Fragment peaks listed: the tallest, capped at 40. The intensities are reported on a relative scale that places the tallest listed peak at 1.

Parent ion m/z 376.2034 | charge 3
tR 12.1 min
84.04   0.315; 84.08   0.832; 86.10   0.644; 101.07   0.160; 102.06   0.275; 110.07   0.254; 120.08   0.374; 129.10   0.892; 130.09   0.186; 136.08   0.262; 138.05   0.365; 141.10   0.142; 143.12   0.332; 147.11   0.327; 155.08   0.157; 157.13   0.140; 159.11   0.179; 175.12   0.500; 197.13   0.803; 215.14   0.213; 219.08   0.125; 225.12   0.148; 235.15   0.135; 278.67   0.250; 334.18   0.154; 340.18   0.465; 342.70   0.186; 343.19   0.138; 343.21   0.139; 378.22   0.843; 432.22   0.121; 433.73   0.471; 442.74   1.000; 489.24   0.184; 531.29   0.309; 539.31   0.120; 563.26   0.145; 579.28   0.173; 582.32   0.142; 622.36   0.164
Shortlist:
1. ELEAQGRPAR (99%)
Modified residues: none
Formula: C46H79N17O16
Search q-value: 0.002
Neutral mass: 1125.588 Da
Stretches of unproven order: E1-L2, G6-R7, P8-A9
Ions assigned: y8(2+) (442.74) | y7(2+) (378.22) | Imm-L/I (86.10) | y1 (175.12) | y8-H2O(2+) (433.73) | Imm-E-H2O (84.04) | a1 (102.06) | y5(2+) (278.67) | a2 (215.14) | y6(2+) (342.70) | Imm-Q (101.07) | y6-NH3(2+) (334.18) | b2-H2O (225.12) | y3 (343.21) | b8-H2O(2+) (432.22)

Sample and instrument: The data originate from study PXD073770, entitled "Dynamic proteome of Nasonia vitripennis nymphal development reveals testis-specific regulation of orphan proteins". The specimen is from Nasonia vitripennis. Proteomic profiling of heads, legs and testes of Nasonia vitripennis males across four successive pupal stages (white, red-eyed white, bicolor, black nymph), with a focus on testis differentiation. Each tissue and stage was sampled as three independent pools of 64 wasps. Enzyme: trypsin. MS instrument: Q Exactive HF.